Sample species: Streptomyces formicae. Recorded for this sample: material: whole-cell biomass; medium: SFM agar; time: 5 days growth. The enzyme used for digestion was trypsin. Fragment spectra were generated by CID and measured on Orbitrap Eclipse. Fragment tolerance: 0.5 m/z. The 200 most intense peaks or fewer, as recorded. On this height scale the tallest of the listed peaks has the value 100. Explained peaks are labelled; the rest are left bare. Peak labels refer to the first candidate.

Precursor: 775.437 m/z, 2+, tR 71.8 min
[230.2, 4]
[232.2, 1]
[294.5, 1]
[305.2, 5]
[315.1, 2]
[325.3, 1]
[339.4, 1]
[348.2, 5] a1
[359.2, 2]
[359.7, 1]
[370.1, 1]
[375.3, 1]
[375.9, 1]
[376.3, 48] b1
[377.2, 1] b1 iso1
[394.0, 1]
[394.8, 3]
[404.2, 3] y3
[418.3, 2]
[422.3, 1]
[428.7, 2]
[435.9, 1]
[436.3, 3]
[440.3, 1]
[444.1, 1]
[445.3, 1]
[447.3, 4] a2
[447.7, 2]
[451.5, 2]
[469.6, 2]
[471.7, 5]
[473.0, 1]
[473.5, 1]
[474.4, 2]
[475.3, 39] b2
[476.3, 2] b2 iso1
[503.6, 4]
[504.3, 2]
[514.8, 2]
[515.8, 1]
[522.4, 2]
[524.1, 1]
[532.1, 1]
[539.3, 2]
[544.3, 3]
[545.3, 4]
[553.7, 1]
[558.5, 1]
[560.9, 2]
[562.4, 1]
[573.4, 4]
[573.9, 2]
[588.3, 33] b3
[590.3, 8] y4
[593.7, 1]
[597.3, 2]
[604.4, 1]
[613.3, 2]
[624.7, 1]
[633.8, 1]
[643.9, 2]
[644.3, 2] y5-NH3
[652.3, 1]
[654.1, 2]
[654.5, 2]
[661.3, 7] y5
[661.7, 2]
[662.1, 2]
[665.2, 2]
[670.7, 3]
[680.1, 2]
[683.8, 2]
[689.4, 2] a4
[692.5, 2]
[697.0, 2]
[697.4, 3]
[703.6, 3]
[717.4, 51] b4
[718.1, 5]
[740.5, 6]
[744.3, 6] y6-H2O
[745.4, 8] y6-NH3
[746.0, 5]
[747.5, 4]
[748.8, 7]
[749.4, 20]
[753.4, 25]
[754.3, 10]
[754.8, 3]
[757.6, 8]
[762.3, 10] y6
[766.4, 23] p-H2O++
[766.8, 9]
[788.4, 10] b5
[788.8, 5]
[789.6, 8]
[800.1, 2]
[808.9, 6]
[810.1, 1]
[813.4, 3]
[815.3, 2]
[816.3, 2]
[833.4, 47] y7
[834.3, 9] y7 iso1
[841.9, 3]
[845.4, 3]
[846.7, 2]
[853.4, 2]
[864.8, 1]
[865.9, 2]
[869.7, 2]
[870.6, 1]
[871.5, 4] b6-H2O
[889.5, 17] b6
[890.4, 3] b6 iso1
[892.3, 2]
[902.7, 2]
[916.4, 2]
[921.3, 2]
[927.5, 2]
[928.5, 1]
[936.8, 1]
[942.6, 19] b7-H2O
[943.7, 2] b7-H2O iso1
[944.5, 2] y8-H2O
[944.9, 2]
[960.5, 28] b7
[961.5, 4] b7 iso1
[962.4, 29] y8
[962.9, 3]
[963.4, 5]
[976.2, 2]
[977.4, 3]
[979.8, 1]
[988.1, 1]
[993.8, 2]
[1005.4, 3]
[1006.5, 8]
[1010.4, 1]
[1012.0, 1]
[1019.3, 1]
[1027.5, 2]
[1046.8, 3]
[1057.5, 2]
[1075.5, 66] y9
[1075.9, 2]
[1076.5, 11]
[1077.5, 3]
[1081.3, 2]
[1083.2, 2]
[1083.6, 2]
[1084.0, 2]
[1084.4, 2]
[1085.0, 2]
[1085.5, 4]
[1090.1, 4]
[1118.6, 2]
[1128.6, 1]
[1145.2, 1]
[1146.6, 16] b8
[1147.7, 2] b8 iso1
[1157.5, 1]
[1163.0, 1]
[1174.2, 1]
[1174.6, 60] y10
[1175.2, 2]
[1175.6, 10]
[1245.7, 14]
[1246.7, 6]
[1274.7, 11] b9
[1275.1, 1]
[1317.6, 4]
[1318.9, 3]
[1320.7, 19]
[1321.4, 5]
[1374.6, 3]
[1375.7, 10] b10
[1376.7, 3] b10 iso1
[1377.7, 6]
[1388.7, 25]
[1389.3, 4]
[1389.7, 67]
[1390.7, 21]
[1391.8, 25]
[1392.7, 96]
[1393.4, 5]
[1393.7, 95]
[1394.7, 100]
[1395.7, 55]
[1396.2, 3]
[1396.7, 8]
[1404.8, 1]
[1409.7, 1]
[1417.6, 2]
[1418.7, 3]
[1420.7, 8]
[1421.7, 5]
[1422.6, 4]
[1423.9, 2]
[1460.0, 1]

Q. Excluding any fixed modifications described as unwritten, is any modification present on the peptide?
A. Yes, specifically a TMTpro tag on the N-terminus.

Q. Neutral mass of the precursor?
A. 1548.859 Da, i.e. (m/z − 1.00728) × 2.

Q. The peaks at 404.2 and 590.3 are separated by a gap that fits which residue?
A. Spacing 186.1 -> tryptophan (W), residue mass 186.1.

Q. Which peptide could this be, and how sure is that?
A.
1. [TMTpro]-AVLEATAWQTR [0.99]